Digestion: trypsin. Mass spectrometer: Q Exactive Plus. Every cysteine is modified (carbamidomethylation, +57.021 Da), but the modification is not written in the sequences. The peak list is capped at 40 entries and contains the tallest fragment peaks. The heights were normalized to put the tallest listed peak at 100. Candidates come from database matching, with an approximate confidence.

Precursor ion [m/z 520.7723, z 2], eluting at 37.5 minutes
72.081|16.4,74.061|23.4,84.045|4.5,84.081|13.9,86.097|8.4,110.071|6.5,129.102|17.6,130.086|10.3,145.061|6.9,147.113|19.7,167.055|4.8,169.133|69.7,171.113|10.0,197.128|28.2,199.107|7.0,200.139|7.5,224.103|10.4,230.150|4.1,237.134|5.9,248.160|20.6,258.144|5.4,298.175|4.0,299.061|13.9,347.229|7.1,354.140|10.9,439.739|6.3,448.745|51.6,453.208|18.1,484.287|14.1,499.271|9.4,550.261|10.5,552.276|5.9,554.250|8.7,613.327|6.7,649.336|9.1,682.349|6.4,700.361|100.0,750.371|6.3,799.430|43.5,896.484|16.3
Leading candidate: (carb)-TPVSEHVTK
Estimated confidence: 90%
Modifications: carbamylation on the N-terminus; Elemental formula: C44H73N13O16; Theoretical neutral mass: 1039.5298 Da; Error: +0.2 ppm; Bonds covered: 8 of 8; Neutral mass: 1039.530 Da
Explained peaks: 72.08 Imm-V; 74.06 Imm-T; 84.05 Imm-E-H2O; 84.08 Imm-K-NH3; 110.07 Imm-H; 129.10 y1-H2O; 130.09 y1-NH3; 145.06 b1; 147.11 y1; 169.13 internal-PV-CO; 197.13 internal-PV; 224.10 b2-H2O; 230.15 y2-H2O; 237.13 internal-HV; 248.16 y2; 347.23 y3; 354.14 internal-SEH; 439.74 y8-H2O²⁺; 448.75 y8²⁺; 453.21 internal-VSEH; 484.29 y4; 550.26 internal-PVSEH; 613.33 y5; 682.35 y6-H2O; 700.36 y6; 799.43 y7; 896.48 y8